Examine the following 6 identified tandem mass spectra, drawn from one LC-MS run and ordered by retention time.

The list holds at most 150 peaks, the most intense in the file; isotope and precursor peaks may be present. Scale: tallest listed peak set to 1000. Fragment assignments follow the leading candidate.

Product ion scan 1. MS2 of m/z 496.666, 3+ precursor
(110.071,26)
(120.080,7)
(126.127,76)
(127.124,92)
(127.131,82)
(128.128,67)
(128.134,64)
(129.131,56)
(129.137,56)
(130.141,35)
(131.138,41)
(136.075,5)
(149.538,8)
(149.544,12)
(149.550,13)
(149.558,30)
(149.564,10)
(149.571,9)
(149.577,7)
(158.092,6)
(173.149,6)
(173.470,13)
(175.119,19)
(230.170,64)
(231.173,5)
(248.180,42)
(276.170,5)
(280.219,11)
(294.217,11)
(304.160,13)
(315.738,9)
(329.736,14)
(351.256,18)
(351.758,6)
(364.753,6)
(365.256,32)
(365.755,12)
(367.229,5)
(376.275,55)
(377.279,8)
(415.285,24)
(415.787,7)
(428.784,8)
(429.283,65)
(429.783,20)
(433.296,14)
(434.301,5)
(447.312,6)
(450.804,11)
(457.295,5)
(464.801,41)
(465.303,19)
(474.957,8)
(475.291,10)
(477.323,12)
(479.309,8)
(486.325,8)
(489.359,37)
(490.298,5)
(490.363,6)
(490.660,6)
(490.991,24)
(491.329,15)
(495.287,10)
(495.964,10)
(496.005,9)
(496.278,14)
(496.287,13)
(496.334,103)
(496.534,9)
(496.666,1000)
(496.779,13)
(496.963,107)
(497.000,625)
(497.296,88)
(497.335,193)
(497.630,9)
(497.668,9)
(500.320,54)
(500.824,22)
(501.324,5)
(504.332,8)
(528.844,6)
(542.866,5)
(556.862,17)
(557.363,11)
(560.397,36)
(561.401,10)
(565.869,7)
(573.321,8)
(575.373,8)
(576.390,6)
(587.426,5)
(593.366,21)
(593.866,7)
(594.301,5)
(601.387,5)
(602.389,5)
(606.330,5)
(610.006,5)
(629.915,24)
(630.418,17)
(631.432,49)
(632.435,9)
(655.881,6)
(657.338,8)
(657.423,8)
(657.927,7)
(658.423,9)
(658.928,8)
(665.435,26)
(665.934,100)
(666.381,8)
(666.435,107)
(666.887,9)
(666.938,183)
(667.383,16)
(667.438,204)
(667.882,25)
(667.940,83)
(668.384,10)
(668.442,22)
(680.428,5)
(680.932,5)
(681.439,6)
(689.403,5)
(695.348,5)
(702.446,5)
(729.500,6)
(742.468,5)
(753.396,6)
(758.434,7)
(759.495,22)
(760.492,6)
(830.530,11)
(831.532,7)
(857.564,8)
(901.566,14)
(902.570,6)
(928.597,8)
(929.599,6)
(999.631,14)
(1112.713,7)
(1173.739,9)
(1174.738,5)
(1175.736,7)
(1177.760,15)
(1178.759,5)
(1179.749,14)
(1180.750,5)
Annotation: 376.275 is y1+ +K(+229.16), 489.359 is y2+ +L, 560.397 is y3+ +A, 631.432 is y4+ +A, 759.495 is y5+ +Q, 830.530 is y6+ +A, 901.566 is y7+ +A, 587.426 is b1+ +(+229.16)-K(+229.16), 294.217 is b1++, 329.736 is b2++ +A, 729.500 is b3+ +A, 365.256 is b3++, 857.564 is b4+ +Q, 429.283 is b4++, 928.597 is b5+ +A, 464.801 is b5++, 999.631 is b6+ +A, 500.320 is b6++, 1112.713 is b7+ +L, 556.862 is b7++, 742.468 is y5-NH3+, 490.660 is parent-H2O+++, 490.991 is parent-NH3+++, 496.666 is parent+++, 230.170 is cleaved tag, 126.127 is reporter, 127.124 is reporter, 127.131 is reporter, 128.128 is reporter, 128.134 is reporter, 129.131 is reporter, 129.137 is reporter, 130.141 is reporter, 131.138 is reporter, 231.173 is cleaved tag M+1, 365.755 is b3++ M+1, 377.279 is y1+ M+1, 429.783 is b4++ M+1, 465.303 is b5++ M+1, 490.363 is y2+ M+1, 491.329 is parent-NH3+++ M+1, 497.000 is parent+++ M+1, 497.335 is parent+++ M+2, 497.668 is parent+++ M+3, 500.824 is b6++ M+1, 501.324 is b6++ M+2, 557.363 is b7++ M+1, 561.401 is y3+ M+1, 632.435 is y4+ M+1, 831.532 is y6+ M+1, 902.570 is y7+ M+1, 929.599 is b5+ M+1
Possible identities:
  (+229.16)-K(+229.16)AAQAALK(+229.16) [0.99]

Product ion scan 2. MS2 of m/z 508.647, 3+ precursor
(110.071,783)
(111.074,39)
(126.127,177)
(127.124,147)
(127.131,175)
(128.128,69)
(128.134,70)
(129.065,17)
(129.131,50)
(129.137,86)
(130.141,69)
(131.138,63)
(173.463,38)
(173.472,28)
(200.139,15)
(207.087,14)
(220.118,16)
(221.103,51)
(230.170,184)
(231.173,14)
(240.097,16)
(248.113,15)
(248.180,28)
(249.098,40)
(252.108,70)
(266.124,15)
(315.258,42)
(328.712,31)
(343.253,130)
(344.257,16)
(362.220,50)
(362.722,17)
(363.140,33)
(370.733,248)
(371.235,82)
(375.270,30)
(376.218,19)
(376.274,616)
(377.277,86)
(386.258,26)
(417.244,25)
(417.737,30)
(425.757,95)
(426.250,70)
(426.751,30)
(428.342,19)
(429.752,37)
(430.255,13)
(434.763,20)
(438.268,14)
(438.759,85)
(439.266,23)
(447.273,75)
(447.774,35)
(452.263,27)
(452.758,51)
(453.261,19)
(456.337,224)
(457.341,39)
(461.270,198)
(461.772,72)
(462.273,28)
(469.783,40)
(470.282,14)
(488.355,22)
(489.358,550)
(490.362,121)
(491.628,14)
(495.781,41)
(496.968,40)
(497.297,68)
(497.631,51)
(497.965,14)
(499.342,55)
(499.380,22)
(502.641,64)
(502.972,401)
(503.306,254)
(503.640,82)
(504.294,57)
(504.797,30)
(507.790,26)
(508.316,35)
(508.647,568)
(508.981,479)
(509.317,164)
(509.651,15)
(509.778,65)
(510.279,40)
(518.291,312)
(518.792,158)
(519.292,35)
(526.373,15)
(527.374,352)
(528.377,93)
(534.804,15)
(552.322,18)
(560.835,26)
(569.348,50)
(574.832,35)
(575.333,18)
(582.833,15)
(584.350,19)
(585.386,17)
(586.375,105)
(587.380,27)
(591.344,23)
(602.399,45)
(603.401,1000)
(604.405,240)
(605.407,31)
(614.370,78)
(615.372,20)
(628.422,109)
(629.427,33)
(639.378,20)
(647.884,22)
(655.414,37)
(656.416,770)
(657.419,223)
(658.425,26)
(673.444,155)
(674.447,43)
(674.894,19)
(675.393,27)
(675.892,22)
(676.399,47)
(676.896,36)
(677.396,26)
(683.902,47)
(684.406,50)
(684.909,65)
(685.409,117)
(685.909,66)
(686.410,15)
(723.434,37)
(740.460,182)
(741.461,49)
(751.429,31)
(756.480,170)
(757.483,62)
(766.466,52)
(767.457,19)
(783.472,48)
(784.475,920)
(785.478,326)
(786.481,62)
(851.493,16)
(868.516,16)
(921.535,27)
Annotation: 376.274 is y1+ +K(+229.16), 489.358 is y2+ +I, 603.401 is y3+ +N, 740.460 is y4+ +H, 370.733 is y4++, 868.516 is y5+ +Q, 434.763 is y5++, 534.804 is y7++ +AE, 591.344 is y8++ +L, 343.253 is b1+ +(+229.16)-L, 456.337 is b2+ +L, 527.374 is b3+ +A, 656.416 is b4+ +E, 784.475 is b5+ +Q, 921.535 is b6+ +H, 461.270 is b6++, 518.291 is b7++ +N, 574.832 is b8++ +I, 585.386 is y3-H2O+, 586.375 is y3-NH3+, 723.434 is y4-NH3+, 362.220 is y4-NH3++, 851.493 is y5-NH3+, 426.250 is y5-NH3++, 582.833 is y8-NH3++, 766.466 is b5-H2O+, 452.263 is b6-H2O++, 452.758 is b6-NH3++, 315.258 is a1+, 428.342 is a2+, 499.380 is a3+, 628.422 is a4+, 756.480 is a5+, 502.641 is parent-H2O+++, 502.972 is parent-NH3+++, 508.647 is parent+++, 252.108 is int HN, 266.124 is int QH, 110.071 is immonium H, 230.170 is cleaved tag, 126.127 is reporter, 127.124 is reporter, 127.131 is reporter, 128.128 is reporter, 128.134 is reporter, 129.131 is reporter, 129.137 is reporter, 130.141 is reporter, 131.138 is reporter, 111.074 is immonium H M+1, 231.173 is cleaved tag M+1, 344.257 is b1+ M+1, 362.722 is y4-NH3++ M+1, 371.235 is y4++ M+1, 377.277 is y1+ M+1, 426.751 is y5-NH3++ M+1, 453.261 is b6-NH3++ M+1, 457.341 is b2+ M+1, 461.772 is b6++ M+1, 462.273 is b6++ M+2, 490.362 is y2+ M+1, 503.306 is parent-NH3+++ M+1, 503.640 is parent-NH3+++ M+2, 508.981 is parent+++ M+1, 509.317 is parent+++ M+2, 509.651 is parent+++ M+3, 518.792 is b7++ M+1, 519.292 is b7++ M+2, 528.377 is b3+ M+1, 575.333 is b8++ M+1, 587.380 is y3-NH3+ M+1, 604.405 is y3+ M+1, 605.407 is y3+ M+2, 629.427 is a4+ M+1, 657.419 is b4+ M+1, 658.425 is b4+ M+2, 741.461 is y4+ M+1, 757.483 is a5+ M+1, 785.478 is b5+ M+1, 786.481 is b5+ M+2
Possible identities:
  (+229.16)-LLAEQHNIK(+229.16) [0.99]

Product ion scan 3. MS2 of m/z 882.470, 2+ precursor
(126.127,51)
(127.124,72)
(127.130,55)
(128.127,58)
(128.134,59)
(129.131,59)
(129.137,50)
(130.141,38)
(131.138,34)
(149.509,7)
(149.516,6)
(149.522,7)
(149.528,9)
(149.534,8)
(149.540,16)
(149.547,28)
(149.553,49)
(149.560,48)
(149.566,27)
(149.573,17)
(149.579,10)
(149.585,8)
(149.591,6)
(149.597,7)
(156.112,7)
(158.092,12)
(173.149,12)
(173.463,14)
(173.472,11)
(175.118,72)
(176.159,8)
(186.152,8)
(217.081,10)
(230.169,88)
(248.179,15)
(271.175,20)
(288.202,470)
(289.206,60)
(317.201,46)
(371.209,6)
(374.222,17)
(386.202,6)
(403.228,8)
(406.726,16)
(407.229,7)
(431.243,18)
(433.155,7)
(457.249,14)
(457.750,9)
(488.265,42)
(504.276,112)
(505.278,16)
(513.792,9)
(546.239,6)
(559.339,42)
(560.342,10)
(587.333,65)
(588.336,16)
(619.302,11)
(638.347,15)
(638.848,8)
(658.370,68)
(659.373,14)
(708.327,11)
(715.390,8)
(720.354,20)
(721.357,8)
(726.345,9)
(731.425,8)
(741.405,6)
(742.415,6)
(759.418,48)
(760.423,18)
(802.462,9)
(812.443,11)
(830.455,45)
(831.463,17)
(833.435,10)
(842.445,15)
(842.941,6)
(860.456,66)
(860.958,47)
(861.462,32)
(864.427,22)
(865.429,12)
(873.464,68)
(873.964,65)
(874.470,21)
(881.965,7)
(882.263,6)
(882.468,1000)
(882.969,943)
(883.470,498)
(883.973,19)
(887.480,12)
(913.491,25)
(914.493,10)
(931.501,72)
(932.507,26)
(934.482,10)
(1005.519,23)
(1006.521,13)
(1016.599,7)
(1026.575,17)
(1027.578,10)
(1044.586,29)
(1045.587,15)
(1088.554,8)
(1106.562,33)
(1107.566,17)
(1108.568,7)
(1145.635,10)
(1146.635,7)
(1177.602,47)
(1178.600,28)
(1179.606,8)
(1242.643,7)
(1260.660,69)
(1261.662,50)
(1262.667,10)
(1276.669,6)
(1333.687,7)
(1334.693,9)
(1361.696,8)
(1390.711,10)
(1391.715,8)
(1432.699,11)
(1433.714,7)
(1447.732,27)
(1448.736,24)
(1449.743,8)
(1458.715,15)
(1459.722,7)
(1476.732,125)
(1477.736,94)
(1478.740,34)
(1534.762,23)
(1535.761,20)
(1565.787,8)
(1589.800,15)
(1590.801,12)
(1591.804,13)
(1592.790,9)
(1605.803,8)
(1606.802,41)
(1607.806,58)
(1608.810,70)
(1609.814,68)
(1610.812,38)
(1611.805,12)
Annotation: 175.118 is y1+ +R, 288.202 is y2+ +I, 403.228 is y3+ +D, 504.276 is y4+ +T, 619.302 is y5+ +D, 720.354 is y6+ +T, 833.435 is y7+ +I, 934.482 is y8+ +T, 1005.519 is y9+ +A, 1106.562 is y10+ +T, 1177.602 is y11+ +A, 1276.669 is y12+ +V, 1333.687 is y13+ +G, 1390.711 is y14+ +G, 1447.732 is y15+ +G, 317.201 is b1+ +(+229.16)-S, 374.222 is b2+ +G, 431.243 is b3+ +G, 488.265 is b4+ +G, 587.333 is b5+ +V, 658.370 is b6+ +A, 759.418 is b7+ +T, 830.455 is b8+ +A, 931.501 is b9+ +T, 1044.586 is b10+ +I, 1145.635 is b11+ +T, 1260.660 is b12+ +D, 1361.696 is b13+ +T, 1476.732 is b14+ +D, 158.092 is y1-NH3+, 271.175 is y2-NH3+, 386.202 is y3-NH3+, 1088.554 is y10-H2O+, 741.405 is b7-H2O+, 812.443 is b8-H2O+, 913.491 is b9-H2O+, 1026.575 is b10-H2O+, 1242.643 is b12-H2O+, 1458.715 is b14-H2O+, 559.339 is a5+, 731.425 is a7+, 802.462 is a8+, 1448.736 is a14+, 873.464 is parent-H2O++, 882.468 is parent++, 217.081 is int TD, 433.155 is int TDTD, 230.169 is cleaved tag, 126.127 is reporter, 127.124 is reporter, 127.130 is reporter, 128.127 is reporter, 128.134 is reporter, 129.131 is reporter, 129.137 is reporter, 130.141 is reporter, 131.138 is reporter, 289.206 is y2+ M+1, 505.278 is y4+ M+1, 560.342 is a5+ M+1, 588.336 is b5+ M+1, 659.373 is b6+ M+1, 721.357 is y6+ M+1, 760.423 is b7+ M+1, 831.463 is b8+ M+1, 873.964 is parent-H2O++ M+1, 874.470 is parent-H2O++ M+2, 882.969 is parent++ M+1, 883.470 is parent++ M+2, 883.973 is parent++ M+3, 914.493 is b9-H2O+ M+1, 932.507 is b9+ M+1, 1006.521 is y9+ M+1, 1027.578 is b10-H2O+ M+1, 1045.587 is b10+ M+1, 1107.566 is y10+ M+1, 1108.568 is y10+ M+2, 1146.635 is b11+ M+1, 1178.600 is y11+ M+1, 1179.606 is y11+ M+2, 1261.662 is b12+ M+1, 1262.667 is b12+ M+2, 1334.693 is y13+ M+1, 1391.715 is y14+ M+1, 1449.743 is a14+ M+1, 1459.722 is b14-H2O+ M+1, 1477.736 is b14+ M+1, 1478.740 is b14+ M+2
Possible identities:
  (+229.16)-SGGGVATATITDTDIR [0.99]

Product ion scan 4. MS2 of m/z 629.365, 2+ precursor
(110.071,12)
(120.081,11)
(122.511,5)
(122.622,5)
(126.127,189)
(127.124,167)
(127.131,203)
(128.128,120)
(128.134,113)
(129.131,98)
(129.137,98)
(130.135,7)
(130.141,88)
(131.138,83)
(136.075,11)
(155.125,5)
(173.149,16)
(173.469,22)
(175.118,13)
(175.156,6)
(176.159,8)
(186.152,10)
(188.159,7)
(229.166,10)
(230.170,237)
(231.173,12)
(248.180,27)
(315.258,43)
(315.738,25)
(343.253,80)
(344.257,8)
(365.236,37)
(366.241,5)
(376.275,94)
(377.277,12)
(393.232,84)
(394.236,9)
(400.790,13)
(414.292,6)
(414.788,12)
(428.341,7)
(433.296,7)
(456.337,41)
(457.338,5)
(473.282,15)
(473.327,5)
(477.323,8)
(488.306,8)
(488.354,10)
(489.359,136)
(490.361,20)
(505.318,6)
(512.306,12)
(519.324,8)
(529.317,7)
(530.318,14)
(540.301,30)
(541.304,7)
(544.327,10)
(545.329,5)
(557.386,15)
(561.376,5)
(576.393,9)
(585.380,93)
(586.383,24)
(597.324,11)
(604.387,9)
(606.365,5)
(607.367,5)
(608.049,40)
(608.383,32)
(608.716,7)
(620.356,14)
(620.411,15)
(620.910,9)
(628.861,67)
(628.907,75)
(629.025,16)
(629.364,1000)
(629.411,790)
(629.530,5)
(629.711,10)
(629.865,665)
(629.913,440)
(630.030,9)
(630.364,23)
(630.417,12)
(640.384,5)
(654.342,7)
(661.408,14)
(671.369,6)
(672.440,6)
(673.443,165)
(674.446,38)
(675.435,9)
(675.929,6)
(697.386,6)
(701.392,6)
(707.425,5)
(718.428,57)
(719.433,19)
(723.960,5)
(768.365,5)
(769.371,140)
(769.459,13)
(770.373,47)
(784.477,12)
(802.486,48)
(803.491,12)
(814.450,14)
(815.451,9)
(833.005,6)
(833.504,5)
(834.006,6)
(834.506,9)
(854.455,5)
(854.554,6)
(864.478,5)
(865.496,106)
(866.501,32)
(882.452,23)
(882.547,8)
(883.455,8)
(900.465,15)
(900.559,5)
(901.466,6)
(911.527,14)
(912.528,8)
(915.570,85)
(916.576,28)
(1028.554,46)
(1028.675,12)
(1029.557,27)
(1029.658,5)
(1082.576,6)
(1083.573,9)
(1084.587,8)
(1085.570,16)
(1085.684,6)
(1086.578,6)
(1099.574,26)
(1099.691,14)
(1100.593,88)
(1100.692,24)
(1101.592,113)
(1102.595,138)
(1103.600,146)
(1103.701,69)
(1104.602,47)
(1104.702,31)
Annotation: 376.275 is y1+ +K(+229.16), 489.359 is y2+ +L, 604.387 is y3+ +D, 661.408 is y4+ +G, 718.428 is y5+ +G, 865.496 is y6+ +F, 393.232 is b1+ +(+229.16)-Y, 540.301 is b2+ +F, 597.324 is b3+ +G, 654.342 is b4+ +G, 769.371 is b5+ +D, 882.452 is b6+ +L, 365.236 is a1+, 512.306 is a2+, 854.455 is a6+, 620.356 is parent-H2O++, 629.364 is parent++, 120.081 is immonium F, 136.075 is immonium Y, 230.170 is cleaved tag, 126.127 is reporter, 127.124 is reporter, 127.131 is reporter, 128.128 is reporter, 128.134 is reporter, 129.131 is reporter, 129.137 is reporter, 130.135 is reporter, 130.141 is reporter, 131.138 is reporter, 231.173 is cleaved tag M+1, 366.241 is a1+ M+1, 377.277 is y1+ M+1, 394.236 is b1+ M+1, 490.361 is y2+ M+1, 541.304 is b2+ M+1, 719.433 is y5+ M+1, 770.373 is b5+ M+1, 866.501 is y6+ M+1, 883.455 is b6+ M+1
Possible identities:
  (+229.16)-YFGGDLK(+229.16) [0.99]

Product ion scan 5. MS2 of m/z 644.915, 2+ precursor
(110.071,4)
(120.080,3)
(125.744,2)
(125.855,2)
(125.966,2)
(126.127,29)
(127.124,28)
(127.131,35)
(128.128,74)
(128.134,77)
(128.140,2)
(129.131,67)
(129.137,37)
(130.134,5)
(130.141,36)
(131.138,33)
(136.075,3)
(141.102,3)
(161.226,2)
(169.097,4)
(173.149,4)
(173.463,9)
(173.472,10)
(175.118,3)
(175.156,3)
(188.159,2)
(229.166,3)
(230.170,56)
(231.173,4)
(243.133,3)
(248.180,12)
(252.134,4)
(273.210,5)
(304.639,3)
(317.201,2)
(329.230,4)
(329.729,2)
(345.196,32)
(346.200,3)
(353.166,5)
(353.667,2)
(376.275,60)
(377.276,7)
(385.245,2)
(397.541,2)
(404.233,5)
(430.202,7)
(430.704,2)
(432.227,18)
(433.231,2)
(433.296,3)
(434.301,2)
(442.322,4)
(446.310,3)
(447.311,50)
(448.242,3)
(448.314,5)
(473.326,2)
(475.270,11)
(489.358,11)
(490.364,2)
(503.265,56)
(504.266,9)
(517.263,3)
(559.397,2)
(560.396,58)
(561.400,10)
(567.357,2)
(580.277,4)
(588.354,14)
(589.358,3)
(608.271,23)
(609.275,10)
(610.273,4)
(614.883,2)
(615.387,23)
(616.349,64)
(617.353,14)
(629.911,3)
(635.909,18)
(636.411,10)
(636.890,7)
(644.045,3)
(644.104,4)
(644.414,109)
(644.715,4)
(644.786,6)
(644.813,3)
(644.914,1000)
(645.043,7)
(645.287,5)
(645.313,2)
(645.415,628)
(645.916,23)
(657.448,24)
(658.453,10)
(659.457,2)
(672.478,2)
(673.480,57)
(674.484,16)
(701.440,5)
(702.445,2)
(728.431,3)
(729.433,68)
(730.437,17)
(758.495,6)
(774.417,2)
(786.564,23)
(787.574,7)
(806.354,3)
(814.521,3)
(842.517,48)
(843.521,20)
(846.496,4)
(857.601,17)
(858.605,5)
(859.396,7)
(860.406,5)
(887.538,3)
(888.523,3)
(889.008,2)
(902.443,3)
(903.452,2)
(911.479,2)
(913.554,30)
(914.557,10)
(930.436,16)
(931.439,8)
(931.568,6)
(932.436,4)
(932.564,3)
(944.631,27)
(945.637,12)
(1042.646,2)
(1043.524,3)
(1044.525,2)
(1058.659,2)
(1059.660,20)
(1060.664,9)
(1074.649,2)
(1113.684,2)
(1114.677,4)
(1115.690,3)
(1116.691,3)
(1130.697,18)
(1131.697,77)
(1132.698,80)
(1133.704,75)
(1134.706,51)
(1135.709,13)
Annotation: 376.275 is y1+ +K(+229.16), 447.311 is y2+ +A, 560.396 is y3+ +L, 673.480 is y4+ +L, 786.564 is y5+ +I, 857.601 is y6+ +A, 944.631 is y7+ +S, 345.196 is b1+ +(+229.16)-D, 432.227 is b2+ +S, 503.265 is b3+ +A, 616.349 is b4+ +I, 729.433 is b5+ +L, 842.517 is b6+ +L, 913.554 is b7+ +A, 317.201 is a1+, 404.233 is a2+, 475.270 is a3+, 588.354 is a4+, 701.440 is a5+, 814.521 is a6+, 635.909 is parent-H2O++, 644.914 is parent++, 385.245 is int SAIL, 230.170 is cleaved tag, 126.127 is reporter, 127.124 is reporter, 127.131 is reporter, 128.128 is reporter, 128.134 is reporter, 128.140 is reporter, 129.131 is reporter, 129.137 is reporter, 130.134 is reporter, 130.141 is reporter, 131.138 is reporter, 231.173 is cleaved tag M+1, 346.200 is b1+ M+1, 377.276 is y1+ M+1, 433.231 is b2+ M+1, 448.314 is y2+ M+1, 504.266 is b3+ M+1, 561.400 is y3+ M+1, 589.358 is a4+ M+1, 617.353 is b4+ M+1, 636.411 is parent-H2O++ M+1, 674.484 is y4+ M+1, 702.445 is a5+ M+1, 730.437 is b5+ M+1, 787.574 is y5+ M+1, 843.521 is b6+ M+1, 858.605 is y6+ M+1, 914.557 is b7+ M+1, 945.637 is y7+ M+1
Possible identities:
  (+229.16)-DSAILLAK(+229.16) [0.99]
Probable co-eluting peptide: (+229.16)-SMC(+57.02)PPGALETPAIK(+229.16)/3 at m/z 644.02, with 448.242 is b2+, 489.358 is y2+, 608.271 is b3+, 657.448 is y4+, 758.495 is y5+, 859.396 is b6+, 887.538 is y6+, 930.436 is b7+, 1043.524 is b8+

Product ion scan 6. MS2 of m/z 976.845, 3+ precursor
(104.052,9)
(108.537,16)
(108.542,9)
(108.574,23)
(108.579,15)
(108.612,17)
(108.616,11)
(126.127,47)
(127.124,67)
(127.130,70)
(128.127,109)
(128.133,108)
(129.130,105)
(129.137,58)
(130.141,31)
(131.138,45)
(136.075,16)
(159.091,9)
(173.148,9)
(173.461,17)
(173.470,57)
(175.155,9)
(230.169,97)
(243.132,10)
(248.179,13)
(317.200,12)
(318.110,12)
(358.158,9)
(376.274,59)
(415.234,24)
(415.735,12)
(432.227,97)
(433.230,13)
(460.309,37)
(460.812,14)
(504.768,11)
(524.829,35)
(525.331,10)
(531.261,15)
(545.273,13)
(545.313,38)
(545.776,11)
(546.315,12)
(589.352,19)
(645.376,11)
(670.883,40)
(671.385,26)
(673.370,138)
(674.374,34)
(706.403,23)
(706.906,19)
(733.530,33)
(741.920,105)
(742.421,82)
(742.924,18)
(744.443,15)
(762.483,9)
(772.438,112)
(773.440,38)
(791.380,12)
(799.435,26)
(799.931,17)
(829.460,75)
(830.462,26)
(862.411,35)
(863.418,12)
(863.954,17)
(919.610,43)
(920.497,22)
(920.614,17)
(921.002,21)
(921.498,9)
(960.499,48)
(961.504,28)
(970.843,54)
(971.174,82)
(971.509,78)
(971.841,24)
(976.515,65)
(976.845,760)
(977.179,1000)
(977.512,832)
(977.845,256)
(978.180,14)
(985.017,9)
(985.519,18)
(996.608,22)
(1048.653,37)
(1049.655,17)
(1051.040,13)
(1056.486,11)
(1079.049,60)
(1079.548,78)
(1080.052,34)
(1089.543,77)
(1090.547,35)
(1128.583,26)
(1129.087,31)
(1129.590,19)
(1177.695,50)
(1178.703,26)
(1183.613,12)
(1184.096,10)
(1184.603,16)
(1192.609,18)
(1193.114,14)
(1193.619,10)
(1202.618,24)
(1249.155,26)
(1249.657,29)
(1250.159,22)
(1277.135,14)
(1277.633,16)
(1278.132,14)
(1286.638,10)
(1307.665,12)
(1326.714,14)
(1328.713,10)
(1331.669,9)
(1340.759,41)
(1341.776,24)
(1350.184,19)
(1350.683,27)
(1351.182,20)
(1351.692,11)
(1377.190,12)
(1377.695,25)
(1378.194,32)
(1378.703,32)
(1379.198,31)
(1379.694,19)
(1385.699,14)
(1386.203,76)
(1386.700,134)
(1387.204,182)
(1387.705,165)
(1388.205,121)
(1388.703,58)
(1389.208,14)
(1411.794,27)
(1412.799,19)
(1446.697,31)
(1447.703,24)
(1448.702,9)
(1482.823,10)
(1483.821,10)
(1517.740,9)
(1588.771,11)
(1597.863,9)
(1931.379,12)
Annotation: 376.274 is y1+ +K(+229.16), 733.530 is y2+ +K(+229.16), 919.610 is y3+ +W, 460.309 is y3++, 1048.653 is y4+ +E, 524.829 is y4++, 1177.695 is y5+ +E, 589.352 is y5++, 1340.759 is y6+ +Y, 670.883 is y6++, 1411.794 is y7+ +A, 706.403 is y7++, 1482.823 is y8+ +A, 741.920 is y8++, 1597.863 is y9+ +D, 799.435 is y9++, 863.954 is y10++ +E, 920.497 is y11++ +L, 985.017 is y12++ +E, 1079.049 is y14++ +GM, 1128.583 is y15++ +V, 1192.609 is y16++ +Q, 1249.155 is y17++ +L, 317.200 is b1+ +(+229.16)-S, 432.227 is b2+ +D, 545.313 is b3+ +L, 673.370 is b4+ +Q, 772.438 is b5+ +V, 829.460 is b6+ +G, 960.499 is b7+ +M, 1089.543 is b8+ +E, 1202.618 is b9+ +L, 1331.669 is b10+ +E, 1446.697 is b11+ +D, 1517.740 is b12+ +A, 1588.771 is b13+ +A, 1277.135 is b18++, 1183.613 is y16-H2O++, 1184.096 is y16-NH3++, 645.376 is a4+, 744.443 is a5+, 970.843 is parent-H2O+++, 976.845 is parent+++, 243.132 is int EL, 318.110 is int GME, 358.158 is int LED, 104.052 is immonium M, 136.075 is immonium Y, 159.091 is immonium W, 230.169 is cleaved tag, 126.127 is reporter, 127.124 is reporter, 127.130 is reporter, 128.127 is reporter, 128.133 is reporter, 129.130 is reporter, 129.137 is reporter, 130.141 is reporter, 131.138 is reporter, 433.230 is b2+ M+1, 460.812 is y3++ M+1, 525.331 is y4++ M+1, 546.315 is b3+ M+1, 671.385 is y6++ M+1, 674.374 is b4+ M+1, 706.906 is y7++ M+1, 742.421 is y8++ M+1, 742.924 is y8++ M+2, 773.440 is b5+ M+1, 799.931 is y9++ M+1, 830.462 is b6+ M+1, 920.614 is y3+ M+1, 921.002 is y11++ M+1, 921.498 is y11++ M+2, 961.504 is b7+ M+1, 971.174 is parent-H2O+++ M+1, 971.509 is parent-H2O+++ M+2, 971.841 is parent-H2O+++ M+3, 977.179 is parent+++ M+1, 977.512 is parent+++ M+2, 977.845 is parent+++ M+3, 985.519 is y12++ M+1, 1049.655 is y4+ M+1, 1079.548 is y14++ M+1, 1080.052 is y14++ M+2, 1090.547 is b8+ M+1, 1129.087 is y15++ M+1, 1129.590 is y15++ M+2, 1178.703 is y5+ M+1, 1184.603 is y16-NH3++ M+1, 1193.114 is y16++ M+1, 1193.619 is y16++ M+2, 1249.657 is y17++ M+1, 1250.159 is y17++ M+2, 1277.633 is b18++ M+1, 1278.132 is b18++ M+2, 1412.799 is y7+ M+1, 1447.703 is b11+ M+1, 1448.702 is b11+ M+2, 1483.821 is y8+ M+1
Possible identities:
  (+229.16)-SDLQVGMELEDAAYEEWK(+229.16)K(+229.16) [0.99]

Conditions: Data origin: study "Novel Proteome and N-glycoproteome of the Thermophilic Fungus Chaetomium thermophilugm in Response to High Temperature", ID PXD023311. The origin of the sample is Thermochaetoides thermophila. Experimental condition: strain: CGMCC 3.17990; material: mycelium; medium: CCM medium; time: 3 days growth; temperature: 30, 50 and 55 °C mixed in one TMT set; fraction: 10. Enzyme: trypsin. Recorded with HCD fragmentation (instrument: Q Exactive Plus).